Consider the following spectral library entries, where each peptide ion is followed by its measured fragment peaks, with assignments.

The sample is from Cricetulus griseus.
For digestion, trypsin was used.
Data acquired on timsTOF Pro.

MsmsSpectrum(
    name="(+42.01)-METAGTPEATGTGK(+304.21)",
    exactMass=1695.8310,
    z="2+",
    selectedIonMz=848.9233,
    x=[102.057,104.054,141.072,145.100,148.065,159.078,167.083,173.096,175.061,195.080,199.108,213.089,253.243,255.252,257.258,261.267,265.284,279.180,291.121,293.141,309.158,347.112,369.180,386.139,404.148,457.176,475.187,508.340,532.207,609.388,633.257,666.410,767.455,838.495,967.539,1046.582,1064.590,1204.648,1222.659,1679.854],
    y=[15,10,5,13,5,12,9,11,5,13,12,7,37,40,54,53,59,5,41,5,4,27,7,14,10,26,8,13,13,8,5,32,27,17,5,10,100,8,6,5],
    assignment=["","immonium M","","","","int(GT)","","","","","int(TP)","","","","","","","","","","","","","b3-H2O","b3","b4-H2O","b4","y2","b5","y3","b6","y4","y5","y6","y7","y8-H2O","y8","y10-H2O","y10",""]
)
Estimated probability: 0.99